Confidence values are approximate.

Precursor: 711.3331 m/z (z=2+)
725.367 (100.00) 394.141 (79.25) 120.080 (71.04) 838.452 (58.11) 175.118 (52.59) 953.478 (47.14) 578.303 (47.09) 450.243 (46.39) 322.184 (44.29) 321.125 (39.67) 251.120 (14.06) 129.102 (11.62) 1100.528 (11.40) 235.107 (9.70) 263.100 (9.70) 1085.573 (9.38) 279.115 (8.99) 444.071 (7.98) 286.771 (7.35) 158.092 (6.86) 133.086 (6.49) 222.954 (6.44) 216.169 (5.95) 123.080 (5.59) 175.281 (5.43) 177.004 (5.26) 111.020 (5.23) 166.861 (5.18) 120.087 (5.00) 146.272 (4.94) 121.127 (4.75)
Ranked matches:
#1 [+43.0058]-FMFDLFQQFR [0.99]
PTMs: carbamylation on the N-terminus
Formula: C68H92N16O16S
Marked peaks: y1 = 175.12 | y2 = 322.18 | y3 = 450.24 | y4 = 578.30 | y5 = 725.37 | y6 = 838.45 | y7 = 953.48 | y1-NH3 = 158.09 | int FD-CO = 235.11 | int MF-CO = 251.12 | int FD = 263.10 | int MF = 279.12 | int MFD = 394.14 | F immonium = 120.08

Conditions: Sample species: Homo sapiens. Protein cleavage by trypsin. Which fragmentation method? HCD.